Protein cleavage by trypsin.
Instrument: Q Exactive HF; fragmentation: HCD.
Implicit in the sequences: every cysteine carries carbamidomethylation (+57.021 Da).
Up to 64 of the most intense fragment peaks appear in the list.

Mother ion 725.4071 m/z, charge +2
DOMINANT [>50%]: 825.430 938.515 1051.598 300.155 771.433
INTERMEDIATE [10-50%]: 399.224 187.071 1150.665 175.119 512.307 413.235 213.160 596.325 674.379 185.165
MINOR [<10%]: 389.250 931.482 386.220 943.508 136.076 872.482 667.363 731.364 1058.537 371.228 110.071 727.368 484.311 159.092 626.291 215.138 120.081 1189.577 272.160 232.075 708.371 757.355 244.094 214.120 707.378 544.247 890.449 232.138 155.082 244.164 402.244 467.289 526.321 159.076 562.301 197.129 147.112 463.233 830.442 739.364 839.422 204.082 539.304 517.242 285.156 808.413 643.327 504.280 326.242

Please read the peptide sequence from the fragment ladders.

Converting the precursor at m/z 725.4071 (2+) to neutral mass gives 1448.800 Da.

y ladder, starting at 19.018 for water plus a proton, read from the C-terminus:
y1 175.119: +156.101 = R
y2 232.138: +57.019 = G
y4 402.244: +170.106 = a gap that could be A + V, or G + L/I
y5 539.304: +137.060 = H
y6 596.325: +57.021 = G
y7 667.363: +71.038 = A
y9 825.430: +158.067 = a gap that could be A + S, or G + T
y10 938.515: +113.085 = L/I
y11 1051.598: +113.083 = L/I
y12 1150.665: +99.067 = V
Last y ion to whole peptide (MH+): 299.14 = a gap, not read here

We read the b series from the N-terminus, starting from a proton (1.007):
b 187.071: +186.064 = a gap that could be W, or A + D, or E + G
b 300.155: +113.084 = L/I
b 399.224: +99.069 = V
b 512.307: +113.083 = L/I

Putting the steps together: [gap 186.064]LVLL[gap 158.067]AGH[gap 170.106]GR. This is not a full sequence. Mass does not tell L from I, so L stands for either.

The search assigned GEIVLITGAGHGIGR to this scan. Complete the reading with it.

GE weighs 186.064, for the gap of 186.064.
TG weighs 158.069, for the gap of 158.067.
GI weighs 170.106, for the gap of 170.106.
Whole peptide: calculated 1448.810 Da, measured 1448.800.

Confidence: very strong
Fragment matches:
- 175.119: y1 +R
- 232.138: y2 +G
- 402.244: y4 +GI
- 539.304: y5 +H
- 596.325: y6 +G
- 667.363: y7 +A
- 825.430: y9 +TG
- 938.515: y10 +I
- 1051.598: y11 +L
- 1150.665: y12 +V
- 187.071: b2 +GE
- 300.155: b3 +I
- 399.224: b4 +V
- 512.307: b5 +L
- 159.076: a2
- 272.160: a3
- 371.228: a4
- 484.311: a5
- 185.165: IV-28 internal
- 197.129: IT-18 internal
- 213.160: IV internal
- 215.138: IT internal
- 326.242: IVL internal
- 110.071: immonium H